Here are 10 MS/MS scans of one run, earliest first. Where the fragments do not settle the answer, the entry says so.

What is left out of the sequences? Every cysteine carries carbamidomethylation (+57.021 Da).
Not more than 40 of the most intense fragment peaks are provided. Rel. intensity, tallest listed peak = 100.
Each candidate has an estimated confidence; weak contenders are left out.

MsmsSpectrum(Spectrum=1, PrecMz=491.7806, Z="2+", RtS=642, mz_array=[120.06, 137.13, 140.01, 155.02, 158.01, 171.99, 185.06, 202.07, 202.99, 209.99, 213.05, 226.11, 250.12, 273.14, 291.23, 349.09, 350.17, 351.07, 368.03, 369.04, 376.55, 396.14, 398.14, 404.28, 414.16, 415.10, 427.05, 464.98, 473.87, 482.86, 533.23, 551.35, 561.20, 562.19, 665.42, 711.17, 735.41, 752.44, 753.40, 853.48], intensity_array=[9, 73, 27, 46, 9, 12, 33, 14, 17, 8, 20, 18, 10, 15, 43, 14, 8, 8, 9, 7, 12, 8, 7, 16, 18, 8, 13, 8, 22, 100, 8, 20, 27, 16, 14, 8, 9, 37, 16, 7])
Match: ETSNFIK[Label:13C(6)15N(2)]K[Label:13C(6)15N(2)] - almost certain
Modifications: a heavy SILAC label on K7 and a heavy SILAC label on K8
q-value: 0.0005
Protein match: Elongation factor 1-alpha (TEF1, P02994)
Residues: 171-178
Precursor neutral mass: 981.547 Da
Explained peaks:
parent-18^2	482.86
y1-18	137.13
y1	155.02
y2	291.23
y6	752.44
b5-18	561.20
b2-18	213.05
y4	551.35
b4-18	414.16
a2	202.99
y3	404.28
y6 13C	753.40
y2-18	273.14
y5	665.42
y6-17	735.41
immonium F	120.06
y7	853.48

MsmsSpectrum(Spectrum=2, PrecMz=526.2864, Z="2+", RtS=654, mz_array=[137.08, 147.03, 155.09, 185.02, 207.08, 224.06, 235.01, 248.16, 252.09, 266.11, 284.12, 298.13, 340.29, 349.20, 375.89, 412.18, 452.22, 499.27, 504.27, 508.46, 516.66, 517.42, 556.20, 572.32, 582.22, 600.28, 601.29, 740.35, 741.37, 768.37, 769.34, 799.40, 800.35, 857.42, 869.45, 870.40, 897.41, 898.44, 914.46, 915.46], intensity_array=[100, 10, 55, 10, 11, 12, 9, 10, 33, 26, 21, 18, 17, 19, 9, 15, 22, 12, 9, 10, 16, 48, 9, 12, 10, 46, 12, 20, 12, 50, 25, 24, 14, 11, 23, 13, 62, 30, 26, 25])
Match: GR[Label:13C(6)15N(4)]FQTPAEK[Label:13C(6)15N(2)] - almost certain
Modifications: a heavy SILAC label on R2 and a heavy SILAC label on K9
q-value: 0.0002
Protein match: Large ribosomal subunit protein uL3 (RPL3, P14126)
Residues: 368-376
Precursor neutral mass: 1050.558 Da
Explained peaks:
y1-18	137.08
b8	897.41
y1	155.09
b7	768.37
parent-18^2	517.42
b5	600.28
b8 13C	898.44
y2-18	266.11
b7 13C	769.34
a8	869.45
y4	452.22
y2	284.12
a7	740.35
b6^2	349.20
b2	224.06
a5	572.32
b5 13C	601.29
b4	499.27
b2-17	207.08
b5-18	582.22

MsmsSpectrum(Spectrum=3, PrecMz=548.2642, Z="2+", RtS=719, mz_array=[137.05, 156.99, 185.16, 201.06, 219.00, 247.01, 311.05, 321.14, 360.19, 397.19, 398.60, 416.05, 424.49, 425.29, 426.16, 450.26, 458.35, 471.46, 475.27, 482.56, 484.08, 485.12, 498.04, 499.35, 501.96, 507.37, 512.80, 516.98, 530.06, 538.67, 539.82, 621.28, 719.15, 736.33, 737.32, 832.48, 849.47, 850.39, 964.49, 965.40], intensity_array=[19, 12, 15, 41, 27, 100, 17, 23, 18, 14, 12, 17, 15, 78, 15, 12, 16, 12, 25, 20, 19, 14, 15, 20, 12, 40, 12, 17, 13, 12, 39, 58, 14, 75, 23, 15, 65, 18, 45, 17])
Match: MDLDNGER[Label:13C(6)15N(4)]K[Label:13C(6)15N(2)] - almost certain
Modifications: a heavy SILAC label on R8 and a heavy SILAC label on K9
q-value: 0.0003
Protein match: Fatty acid synthase subunit alpha (FAS2, P19097)
Residues: 352-360
Precursor neutral mass: 1094.514 Da
Explained peaks:
b2	247.01
y7^2	425.29
y6	736.33
y7	849.47
y5	621.28
y8	964.49
y4	507.37
a2	219.00
b4	475.27
y6 13C	737.32
y2	321.14
y1-18	137.05
b3	360.19
y7 13C	850.39
y8 13C	965.40
y7-17	832.48
y3	450.26
b8^2	471.46

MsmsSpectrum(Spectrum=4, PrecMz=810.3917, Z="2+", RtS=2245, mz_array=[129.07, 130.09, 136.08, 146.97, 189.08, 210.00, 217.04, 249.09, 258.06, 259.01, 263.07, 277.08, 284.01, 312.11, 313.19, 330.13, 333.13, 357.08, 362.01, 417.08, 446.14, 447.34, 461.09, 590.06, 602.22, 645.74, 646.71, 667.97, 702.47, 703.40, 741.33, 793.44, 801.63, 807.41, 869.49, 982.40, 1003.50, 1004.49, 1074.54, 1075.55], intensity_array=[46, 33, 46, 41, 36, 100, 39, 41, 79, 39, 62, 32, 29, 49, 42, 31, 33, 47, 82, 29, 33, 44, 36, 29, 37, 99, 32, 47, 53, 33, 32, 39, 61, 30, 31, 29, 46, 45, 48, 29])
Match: N[Deamidated]TISEAGDKLEQADK - highly likely
Modifications: deamidation on N1
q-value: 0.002
Precursor neutral mass: 1618.769 Da
Explained peaks:
y12^2	645.74
parent-18^2	801.63
y13^2	702.47
b3-18	312.11
y10	1074.54
y1-18	129.07
y9	1003.50
y1	146.97
b2	217.04
y11^2	602.22
y4	461.09
a2	189.08
y3	333.13
b3	330.13
y5	590.06
y10 13C	1075.55
b4	417.08

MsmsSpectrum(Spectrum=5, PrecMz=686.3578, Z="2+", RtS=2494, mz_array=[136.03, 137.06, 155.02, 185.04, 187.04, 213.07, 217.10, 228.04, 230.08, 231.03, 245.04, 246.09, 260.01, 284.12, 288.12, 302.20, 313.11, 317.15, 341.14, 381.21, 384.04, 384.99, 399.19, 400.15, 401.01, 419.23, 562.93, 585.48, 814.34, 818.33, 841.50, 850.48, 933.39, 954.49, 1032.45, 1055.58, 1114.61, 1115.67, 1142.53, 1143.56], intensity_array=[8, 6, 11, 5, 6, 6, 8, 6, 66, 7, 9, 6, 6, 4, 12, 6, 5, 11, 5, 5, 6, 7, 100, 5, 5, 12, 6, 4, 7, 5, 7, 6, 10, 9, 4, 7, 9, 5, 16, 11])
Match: YVRPPPMLTSPN - more likely than not; else YVRPPPMITSPN - less likely
I/L variants: identical fragment masses.
Precursor neutral mass: 1370.701 Da
Explained peaks, assuming the first:
y2	230.08
b10	1142.53
b3	419.23
y3	317.15
b10 13C	1143.56
b8	954.49
b2-18	245.04
a10	1114.61
b9	1055.58
b7	841.50
y2-17	213.07
a5	585.48

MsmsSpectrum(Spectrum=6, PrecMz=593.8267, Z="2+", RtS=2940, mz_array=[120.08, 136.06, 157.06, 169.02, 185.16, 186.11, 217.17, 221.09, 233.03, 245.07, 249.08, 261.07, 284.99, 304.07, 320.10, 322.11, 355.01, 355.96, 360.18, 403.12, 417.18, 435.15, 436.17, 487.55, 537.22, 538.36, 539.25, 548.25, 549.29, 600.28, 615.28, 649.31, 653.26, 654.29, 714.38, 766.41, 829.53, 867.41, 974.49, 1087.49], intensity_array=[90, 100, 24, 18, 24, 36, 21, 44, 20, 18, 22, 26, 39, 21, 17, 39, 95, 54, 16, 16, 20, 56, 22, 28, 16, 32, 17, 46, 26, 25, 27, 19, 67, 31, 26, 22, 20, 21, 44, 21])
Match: VGYTLPSHIIS - almost certain
Modifications: none
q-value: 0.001
Precursor neutral mass: 1185.639 Da
Cleavage: one end was not made by the enzyme
Explained peaks:
immonium Y	136.06
y6	653.26
y6 13C	654.29
b2	157.06
y7	766.41
y8	867.41
y10	1087.49
b3	320.10
b4-18	403.12

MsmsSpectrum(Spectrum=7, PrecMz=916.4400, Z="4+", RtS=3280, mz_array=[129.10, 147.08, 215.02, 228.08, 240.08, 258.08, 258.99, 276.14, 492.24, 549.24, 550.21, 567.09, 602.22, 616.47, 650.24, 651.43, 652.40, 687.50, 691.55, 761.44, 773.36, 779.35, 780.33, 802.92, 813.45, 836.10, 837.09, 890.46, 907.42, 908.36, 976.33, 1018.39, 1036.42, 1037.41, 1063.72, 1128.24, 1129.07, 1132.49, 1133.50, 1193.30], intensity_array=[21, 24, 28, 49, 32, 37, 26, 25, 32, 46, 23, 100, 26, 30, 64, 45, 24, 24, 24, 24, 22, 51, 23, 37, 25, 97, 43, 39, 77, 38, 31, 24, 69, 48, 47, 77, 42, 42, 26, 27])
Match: VFGDRELTVDVAVIRPENDEEEIEQETGSEEK as its M+1 isotope - highly likely
Modifications: none
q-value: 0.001
Protein match: Single-stranded nucleic acid-binding protein (SBP1, P10080)
Residues: 261-292
Precursor neutral mass: 3661.731 Da (M+1 peak)
Explained peaks:
b10^2	567.09
b15^2	836.10
b20^2	1128.24
y8	907.42
y9	1036.42
y6	650.24
y7	779.35
y9 13C	1037.41
b19^2	1063.72
y5	549.24
b10	1132.49
y8 13C	908.36
y4	492.24
b11^2	616.47
b10 13C	1133.50
y2	276.14
y1	147.08
y9-18	1018.39
y7 13C	780.33
y1-18	129.10

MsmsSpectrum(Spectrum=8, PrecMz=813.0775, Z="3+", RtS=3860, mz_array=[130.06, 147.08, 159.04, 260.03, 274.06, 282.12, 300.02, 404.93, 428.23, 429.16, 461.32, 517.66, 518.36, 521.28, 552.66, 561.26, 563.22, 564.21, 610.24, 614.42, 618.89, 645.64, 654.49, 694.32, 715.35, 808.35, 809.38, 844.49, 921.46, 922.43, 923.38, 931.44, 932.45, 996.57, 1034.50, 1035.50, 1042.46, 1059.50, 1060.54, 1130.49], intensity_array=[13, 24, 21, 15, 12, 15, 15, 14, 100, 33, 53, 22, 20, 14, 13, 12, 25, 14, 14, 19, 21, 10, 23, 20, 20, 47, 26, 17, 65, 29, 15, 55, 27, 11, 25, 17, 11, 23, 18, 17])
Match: RGSYVMNLLSDAAQSETWPAIK - almost certain
Modifications: none
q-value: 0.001
Protein match: Ketol-acid reductoisomerase, mitochondrial (ILV5, P06168)
Residues: 137-158
Precursor neutral mass: 2436.211 Da
Explained peaks:
y4	428.23
b8	921.46
y8	931.44
b8^2	461.32
b7	808.35
y4 13C	429.16
b8 13C	922.43
y8 13C	932.45
b7 13C	809.38
b9	1034.50
b5	563.22
y1	147.08
y9	1059.50
b12^2	654.49
b9^2	517.66
b11^2	618.89
immonium W	159.04
y6	715.35
b6	694.32
y5	614.42
y9 13C	1060.54
y10	1130.49
b9 13C	1035.50
y7	844.49
y2	260.03
b5^2	282.12
b7^2	404.93
b11-17^2 or b11-18^2	610.24
y1-17	130.06
b10^2	561.26
y9-17	1042.46
b18-18^2	996.57

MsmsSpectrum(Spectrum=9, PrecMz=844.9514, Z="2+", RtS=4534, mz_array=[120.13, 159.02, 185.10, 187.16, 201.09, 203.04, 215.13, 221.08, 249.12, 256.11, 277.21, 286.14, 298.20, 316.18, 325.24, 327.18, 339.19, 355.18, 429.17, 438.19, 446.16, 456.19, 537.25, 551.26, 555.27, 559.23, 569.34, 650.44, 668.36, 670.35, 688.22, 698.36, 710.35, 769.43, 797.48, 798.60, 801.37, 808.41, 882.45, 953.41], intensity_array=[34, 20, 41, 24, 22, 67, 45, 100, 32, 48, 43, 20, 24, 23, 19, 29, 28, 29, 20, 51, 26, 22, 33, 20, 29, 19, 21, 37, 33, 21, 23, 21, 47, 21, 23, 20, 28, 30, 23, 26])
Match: VGVVSILEAGDSDILTT - highly likely
Modifications: none
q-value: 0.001
Protein match: Large ribosomal subunit protein eL30 (RPL30, P14120)
Residues: 87-103
Precursor neutral mass: 1687.888 Da
Cleavage: one end was not made by the enzyme
Explained peaks:
y2	221.08
y2-18	203.04
b3	256.11
b7-18	650.44
y1	120.13
b7	668.36
b6-18	537.25
a4	327.18
b6	555.27
b4	355.18
y3-18	316.18
b8	797.48
a8	769.43
y4-18	429.17

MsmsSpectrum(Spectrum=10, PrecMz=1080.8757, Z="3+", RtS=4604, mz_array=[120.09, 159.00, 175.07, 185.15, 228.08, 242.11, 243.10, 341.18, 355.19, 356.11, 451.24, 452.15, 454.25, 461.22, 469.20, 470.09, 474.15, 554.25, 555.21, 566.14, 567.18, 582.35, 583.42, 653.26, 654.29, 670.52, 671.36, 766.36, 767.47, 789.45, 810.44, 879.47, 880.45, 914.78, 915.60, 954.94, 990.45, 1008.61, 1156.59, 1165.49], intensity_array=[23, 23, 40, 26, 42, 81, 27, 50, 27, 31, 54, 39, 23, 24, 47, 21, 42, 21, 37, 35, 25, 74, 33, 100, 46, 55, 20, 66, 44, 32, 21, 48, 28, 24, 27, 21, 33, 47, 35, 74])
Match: IQLNIIDTPGFGDSLDNSPSFEIISDYIR as its M+1 isotope - almost certain
Modifications: none
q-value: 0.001
Protein match: Cell division control protein 11 (CDC11, P32458)
Residues: 83-111
Precursor neutral mass: 3239.605 Da (M+1 peak)
Explained peaks:
y5	653.26
b2	242.11
b5	582.35
y21^2	1165.49
y6	766.36
y11^2	670.52
y3	451.24
y7	879.47
b9 or y8	1008.61
b4	469.20
y5 13C	654.29
y1	175.07
y4	566.14
b5 13C	583.42
y7 13C	880.45
b3	355.19
immonium F	120.09
b7	810.44
a5	554.25

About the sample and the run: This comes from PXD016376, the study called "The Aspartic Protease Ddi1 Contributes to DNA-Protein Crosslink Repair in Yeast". Sample: Saccharomyces cerevisiae. The study asks whether the conserved aspartic protease Ddi1 helps repair DNA-protein crosslinks in budding yeast. Chromatin from yeast lacking WSS1 and DDI1, complemented with either wild-type DDI1 or the protease-dead ddi1-D220A and treated with hydroxyurea, was compared by SILAC proteomics. Chromatin pellets in 8 M urea, reduced/alkylated, Benzonase plus LysC then trypsin digestion, C18 desalting; 50 cm C18 nano-LC (nLC1000) on Orbitrap Fusion, HCD/EThcD fragmentation, ion-trap MS/MS, SILAC quantification. Recorded for this sample: material: chromatin fraction. Peptides were produced with trypsin as the protease. The spectra come from Orbitrap Fusion, and fragmentation was by HCD. Fragment tolerance: 0.5 m/z.